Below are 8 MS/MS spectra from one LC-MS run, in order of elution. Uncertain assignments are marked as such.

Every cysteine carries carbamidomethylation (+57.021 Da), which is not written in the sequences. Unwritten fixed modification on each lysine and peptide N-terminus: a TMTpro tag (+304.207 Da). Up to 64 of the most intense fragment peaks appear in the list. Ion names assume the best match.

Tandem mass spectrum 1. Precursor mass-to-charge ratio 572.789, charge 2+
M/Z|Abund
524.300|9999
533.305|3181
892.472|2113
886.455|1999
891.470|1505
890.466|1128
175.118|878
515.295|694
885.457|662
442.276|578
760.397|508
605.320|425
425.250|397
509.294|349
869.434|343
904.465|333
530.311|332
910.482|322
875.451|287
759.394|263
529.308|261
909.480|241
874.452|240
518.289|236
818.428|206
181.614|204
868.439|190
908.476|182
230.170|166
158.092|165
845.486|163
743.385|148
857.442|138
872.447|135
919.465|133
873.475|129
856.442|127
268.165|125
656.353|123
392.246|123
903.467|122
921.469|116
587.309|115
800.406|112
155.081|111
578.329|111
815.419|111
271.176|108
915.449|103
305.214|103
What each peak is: 175.12 [y(1) +R] | 442.28 [y(4) +PGL] | 529.31 [y(5) +S] | 392.25 [b(1) +S] | 158.09 [y(1)-NH3] | 271.18 [y(2)-NH3] | 425.25 [y(4)-NH3] | 518.29 [b(3)-H3PO4] | 605.32 [b(4)-H3PO4] | 759.39 [b(6)-H3PO4] | 305.21 [intact tag]
Top candidate: SGS[+79.9663]SPGLR (confidence 0.75); else SGSS[+79.9663]PGLR (confidence 0.10)
Taxon: Homo sapiens

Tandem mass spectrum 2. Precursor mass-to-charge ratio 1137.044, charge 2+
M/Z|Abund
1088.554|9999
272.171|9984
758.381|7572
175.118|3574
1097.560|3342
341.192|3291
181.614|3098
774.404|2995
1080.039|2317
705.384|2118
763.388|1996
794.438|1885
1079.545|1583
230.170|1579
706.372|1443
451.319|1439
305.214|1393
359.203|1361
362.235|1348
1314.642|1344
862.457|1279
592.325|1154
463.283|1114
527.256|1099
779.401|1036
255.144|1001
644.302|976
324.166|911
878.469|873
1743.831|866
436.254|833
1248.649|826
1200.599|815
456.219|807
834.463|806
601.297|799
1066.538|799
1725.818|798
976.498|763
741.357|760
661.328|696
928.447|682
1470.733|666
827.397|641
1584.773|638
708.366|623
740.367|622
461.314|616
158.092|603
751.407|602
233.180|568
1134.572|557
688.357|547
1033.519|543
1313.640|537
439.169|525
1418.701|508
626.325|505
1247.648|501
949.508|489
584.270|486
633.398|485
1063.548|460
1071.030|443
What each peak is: 175.12 [y(1) +R] | 272.17 [y(2) +P] | 439.17 [y(3) +S[+79.9663]] | 362.24 [b(1) +G] | 463.28 [b(2) +T] | 592.33 [b(3) +E] | 706.37 [b(4) +N] | 763.39 [b(5) +G] | 862.46 [b(6) +V] | 976.50 [b(7) +N] | 1033.52 [b(8) +G] | 1134.57 [b(9) +T] | 1247.65 [b(10) +L] | 158.09 [y(1)-NH3] | 255.14 [y(2)-NH3] | 341.19 [y(3)-H3PO4] | 456.22 [y(4)-H3PO4] | 527.26 [y(5)-H3PO4] | 626.33 [y(6)-H3PO4] | 740.37 [y(7)-H3PO4] | 827.40 [y(8)-H3PO4] | 928.45 [y(9)-H3PO4] | 1313.64 [y(13)-H3PO4] | 688.36 [b(4)-H2O] | 1418.70 [b(12)-NH3] | 834.46 [a(6)] | 305.21 [intact tag]
Top candidate: GTENGVNGTLTSNVADS[+79.9663]PR (confidence 0.99)
Taxon: Homo sapiens

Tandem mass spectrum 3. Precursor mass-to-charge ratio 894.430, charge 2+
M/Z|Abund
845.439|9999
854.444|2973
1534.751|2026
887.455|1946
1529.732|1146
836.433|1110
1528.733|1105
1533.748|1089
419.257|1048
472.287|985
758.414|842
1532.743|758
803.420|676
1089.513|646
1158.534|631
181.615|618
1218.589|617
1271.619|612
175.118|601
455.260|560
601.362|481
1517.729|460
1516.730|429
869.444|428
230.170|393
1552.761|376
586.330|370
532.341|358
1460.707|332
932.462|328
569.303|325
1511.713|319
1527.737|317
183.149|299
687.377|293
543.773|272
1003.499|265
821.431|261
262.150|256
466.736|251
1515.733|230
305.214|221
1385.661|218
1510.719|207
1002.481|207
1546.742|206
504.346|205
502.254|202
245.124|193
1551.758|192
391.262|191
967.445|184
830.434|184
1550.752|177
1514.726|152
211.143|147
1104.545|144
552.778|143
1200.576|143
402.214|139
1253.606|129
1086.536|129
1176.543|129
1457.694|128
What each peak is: 175.12 [y(1) +R] | 262.15 [y(2) +S] | 472.29 [y(4) +PI] | 586.33 [y(5) +N] | 687.38 [y(6) +T] | 758.41 [y(7) +A] | 887.46 [y(8) +E] | 1002.48 [y(9) +D] | 1089.51 [y(10) +S] | 419.26 [b(1) +N] | 532.34 [b(2) +L] | 245.12 [y(2)-NH3] | 455.26 [y(4)-NH3] | 569.30 [y(5)-NH3] | 869.44 [y(8)-H2O] | 1158.53 [y(11)-H3PO4] | 1271.62 [y(12)-H3PO4] | 601.36 [b(3)-H3PO4] | 803.42 [b(5)-H3PO4] | 932.46 [b(6)-H3PO4] | 1003.50 [b(7)-H3PO4] | 1104.55 [b(8)-H3PO4] | 1218.59 [b(9)-H3PO4] | 391.26 [a(1)] | 504.35 [a(2)] | 845.44 [precursor-H3PO4 2+] | 183.15 [int(PI-CO)] | 211.14 [int(PI)] | 305.21 [intact tag]
Top candidate: NLS[+79.9663]SDEATNPISR (confidence 0.98)
Taxon: Homo sapiens

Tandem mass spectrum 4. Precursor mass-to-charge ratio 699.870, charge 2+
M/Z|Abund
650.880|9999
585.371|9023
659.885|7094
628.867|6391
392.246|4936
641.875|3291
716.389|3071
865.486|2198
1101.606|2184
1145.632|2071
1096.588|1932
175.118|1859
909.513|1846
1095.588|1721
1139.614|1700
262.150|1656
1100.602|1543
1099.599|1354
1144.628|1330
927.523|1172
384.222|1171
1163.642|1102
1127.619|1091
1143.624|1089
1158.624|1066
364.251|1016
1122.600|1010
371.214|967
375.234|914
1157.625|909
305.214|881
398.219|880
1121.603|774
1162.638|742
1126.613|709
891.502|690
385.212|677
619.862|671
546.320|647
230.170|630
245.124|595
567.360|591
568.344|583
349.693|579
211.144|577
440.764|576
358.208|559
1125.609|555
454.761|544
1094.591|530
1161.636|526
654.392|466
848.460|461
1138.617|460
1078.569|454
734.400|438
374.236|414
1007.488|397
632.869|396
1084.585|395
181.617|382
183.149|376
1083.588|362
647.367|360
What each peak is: 175.12 [y(1) +R] | 262.15 [y(2) +S] | 375.23 [y(3) +L] | 585.37 [y(5) +PL] | 1007.49 [y(9)] | 392.25 [b(1) +S] | 546.32 [b(3) +PG] | 647.37 [b(4) +T] | 245.12 [y(2)-NH3] | 358.21 [y(3)-NH3] | 567.36 [y(5)-H2O] | 568.34 [y(5)-NH3] | 654.39 [y(6)-H3PO4] | 909.51 [y(9)-H3PO4] | 716.39 [b(5)-H3PO4] | 364.25 [a(1)] | 650.88 [precursor-H3PO4 2+] | 183.15 [int(PL-CO)] | 211.14 [int(PL)] | 305.21 [intact tag]
Top candidate: SPGTS[+79.9663]PLLSR (confidence 0.99)
Taxon: Homo sapiens

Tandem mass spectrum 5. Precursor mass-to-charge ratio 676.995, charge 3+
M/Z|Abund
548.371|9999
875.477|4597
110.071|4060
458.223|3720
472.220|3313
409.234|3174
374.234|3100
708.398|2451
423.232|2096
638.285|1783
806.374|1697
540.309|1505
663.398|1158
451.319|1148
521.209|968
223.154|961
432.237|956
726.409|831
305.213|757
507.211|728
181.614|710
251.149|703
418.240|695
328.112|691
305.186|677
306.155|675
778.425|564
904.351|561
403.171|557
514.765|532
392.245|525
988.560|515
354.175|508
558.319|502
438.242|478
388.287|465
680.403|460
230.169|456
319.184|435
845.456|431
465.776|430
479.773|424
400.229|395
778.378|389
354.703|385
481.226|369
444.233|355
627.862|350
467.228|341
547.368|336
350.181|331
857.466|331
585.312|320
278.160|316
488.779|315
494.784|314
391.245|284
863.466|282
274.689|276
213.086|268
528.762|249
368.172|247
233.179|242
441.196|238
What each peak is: 451.32 [y(1) +K] | 548.37 [y(2) +P] | 274.69 [y(2) 2+] | 663.40 [y(3) +D] | 778.43 [y(4) +D] | 875.48 [y(5) +P] | 438.24 [y(5) 2+] | 988.56 [y(6) +L] | 494.78 [y(6) 2+] | 904.35 [b(5)] | 521.21 [b(6) 2+ +H] | 857.47 [y(5)-H2O] | 638.29 [b(3)-H3PO4] | 806.37 [b(5)-H3PO4] | 528.76 [b(7)-H3PO4 2+] | 213.09 [int(PD)] | 223.15 [int(HL-CO)] | 251.15 [int(HL)] | 306.16 [int(PAH)] | 328.11 [int(PDD)] | 441.20 [int(LPDD)] | 110.07 [imm H] | 305.21 [intact tag]
Top candidate: S[+79.9663]PS[+79.9663]PAHLPDDPK (confidence 0.99)
Taxon: Homo sapiens

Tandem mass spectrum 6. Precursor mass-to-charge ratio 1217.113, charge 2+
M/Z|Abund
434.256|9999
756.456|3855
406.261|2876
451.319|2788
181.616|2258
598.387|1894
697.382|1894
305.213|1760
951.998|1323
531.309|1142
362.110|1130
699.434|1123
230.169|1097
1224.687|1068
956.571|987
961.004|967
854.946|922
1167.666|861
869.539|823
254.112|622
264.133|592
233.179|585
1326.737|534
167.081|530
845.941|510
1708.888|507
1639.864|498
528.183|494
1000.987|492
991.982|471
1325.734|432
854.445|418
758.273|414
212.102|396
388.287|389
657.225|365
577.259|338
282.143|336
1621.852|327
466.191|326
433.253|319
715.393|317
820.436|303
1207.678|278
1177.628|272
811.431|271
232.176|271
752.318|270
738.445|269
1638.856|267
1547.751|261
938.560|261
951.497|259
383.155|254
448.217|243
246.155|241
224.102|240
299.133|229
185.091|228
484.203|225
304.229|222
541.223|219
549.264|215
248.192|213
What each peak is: 451.32 [y(1) +K] | 598.39 [y(2) +F] | 699.43 [y(3) +T] | 756.46 [y(4) +G] | 869.54 [y(5) +L] | 956.57 [y(6) +S] | 1167.67 [y(8) +PN] | 1224.69 [y(9) +G] | 1325.73 [y(10) +T] | 1638.86 [y(13) +PSE] | 434.26 [b(1) +E] | 531.31 [b(2) +P] | 738.45 [y(4)-H2O] | 938.56 [y(6)-H2O] | 854.45 [y(14)-H3PO4 2+] | 951.50 [y(16)-H3PO4 2+] | 991.98 [y(16)-NH3 2+] | 697.38 [b(4)-H3PO4] | 406.26 [a(1)] | 167.08 [int(PS-H2O)] | 185.09 [int(PS)] | 212.10 [int(PN)] | 299.13 [int(PNS)] | 362.11 [int(PPS[+79.9663])] | 305.21 [intact tag] | 1326.74 [y(10) 13C] | 1639.86 [y(13) 13C]
Top candidate: EPPS[+79.9663]PSETGPNSLGTFK (confidence 0.75); else EPPSPS[+79.9663]ETGPNSLGTFK (confidence 0.25)
Taxon: Homo sapiens

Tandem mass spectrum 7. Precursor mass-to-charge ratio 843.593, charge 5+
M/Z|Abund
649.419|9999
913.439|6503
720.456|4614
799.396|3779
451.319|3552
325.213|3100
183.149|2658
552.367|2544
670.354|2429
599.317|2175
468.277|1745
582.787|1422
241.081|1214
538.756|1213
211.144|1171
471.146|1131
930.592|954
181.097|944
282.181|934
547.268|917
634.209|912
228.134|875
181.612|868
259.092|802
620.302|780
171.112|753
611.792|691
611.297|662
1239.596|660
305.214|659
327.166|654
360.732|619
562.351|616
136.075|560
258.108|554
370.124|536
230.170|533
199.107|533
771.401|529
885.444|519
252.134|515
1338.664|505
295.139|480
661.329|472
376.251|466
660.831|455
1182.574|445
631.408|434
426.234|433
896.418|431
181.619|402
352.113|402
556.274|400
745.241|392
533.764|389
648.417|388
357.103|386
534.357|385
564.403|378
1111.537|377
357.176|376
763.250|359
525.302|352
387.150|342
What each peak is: 451.32 [y(1) +K] | 552.37 [y(2) +T] | 649.42 [y(3) +P] | 325.21 [y(3) 2+] | 720.46 [y(4) +A] | 360.73 [y(4) 2+] | 930.59 [y(6) +PI] | 468.28 [b(1) +Y] | 599.32 [b(2) +M] | 670.35 [b(3) +A] | 799.40 [b(4) +E] | 913.44 [b(5) +N] | 1111.54 [b(7) +PT] | 1182.57 [b(8) +A] | 1239.60 [b(9) +G] | 1338.66 [b(10) +V] | 534.36 [y(2)-H2O] | 631.41 [y(3)-H2O] | 896.42 [b(5)-NH3] | 771.40 [a(4)] | 885.44 [a(5)] | 171.11 [int(PT-CO)] | 181.10 [int(PT-H2O)] | 183.15 [int(PI-CO)] | 199.11 [int(PT)] | 211.14 [int(PI)] | 228.13 [int(VQ)] | 241.08 [int(EE-H2O)] | 258.11 [int(QE)] | 259.09 [int(EE)] | 282.18 [int(PIA)] | 327.17 [int(PTAG)] | 357.18 [int(VQE)] | 387.15 [int(QEE)] | 426.23 [int(PTAGV)] | 525.30 [int(PTAGVV)] | 136.08 [imm Y] | 305.21 [intact tag]
Top candidate: YMAENPTAGVVQEEEEDNLEYDS[+79.9663]DGNPIAPTK (confidence 0.80); else YMAENPTAGVVQEEEEDNLEY[+79.9663]DSDGNPIAPTK (confidence 0.10)
Taxon: Homo sapiens

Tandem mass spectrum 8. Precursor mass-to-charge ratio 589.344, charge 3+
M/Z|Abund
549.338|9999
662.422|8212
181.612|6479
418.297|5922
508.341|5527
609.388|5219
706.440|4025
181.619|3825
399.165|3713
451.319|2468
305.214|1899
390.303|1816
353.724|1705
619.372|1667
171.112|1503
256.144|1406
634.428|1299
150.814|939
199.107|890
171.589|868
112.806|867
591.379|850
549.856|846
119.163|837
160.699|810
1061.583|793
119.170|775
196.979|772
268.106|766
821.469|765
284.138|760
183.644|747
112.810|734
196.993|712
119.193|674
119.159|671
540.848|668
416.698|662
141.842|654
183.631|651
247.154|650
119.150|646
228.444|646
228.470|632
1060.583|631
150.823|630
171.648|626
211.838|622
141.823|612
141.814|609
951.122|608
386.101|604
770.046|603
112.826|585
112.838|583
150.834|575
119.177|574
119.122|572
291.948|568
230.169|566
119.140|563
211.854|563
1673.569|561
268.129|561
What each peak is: 451.32 [y(1) +K] | 508.34 [y(2) +G] | 609.39 [y(3) +T] | 706.44 [y(4) +P] | 353.72 [y(4) 2+] | 821.47 [y(5) +D] | 418.30 [b(1) +I] | 549.34 [b(2) +M] | 662.42 [b(3) +L] | 1060.58 [b(6) +PWD] | 591.38 [y(3)-H2O] | 390.30 [a(1)] | 634.43 [a(3)] | 171.11 [int(PT-CO)] | 199.11 [int(PT)] | 256.14 [int(PW-CO)] | 284.14 [int(PW)] | 399.17 [int(PWD)] | 305.21 [intact tag] | 1061.58 [b(6) 13C]
Top candidate: IMLPWDPTGK (confidence 0.99)
Taxon: Homo sapiens

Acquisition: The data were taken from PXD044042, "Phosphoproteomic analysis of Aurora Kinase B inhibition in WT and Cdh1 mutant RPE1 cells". Taxon: Homo sapiens. Sample conditions: strain: RPE1; material: cells; tmt mix: wild type and Cdh1 mutant, barasertib and untreated. Proteolytic enzyme: trypsin. For these measurements the instrument was Orbitrap Eclipse and fragmentation was done by HCD.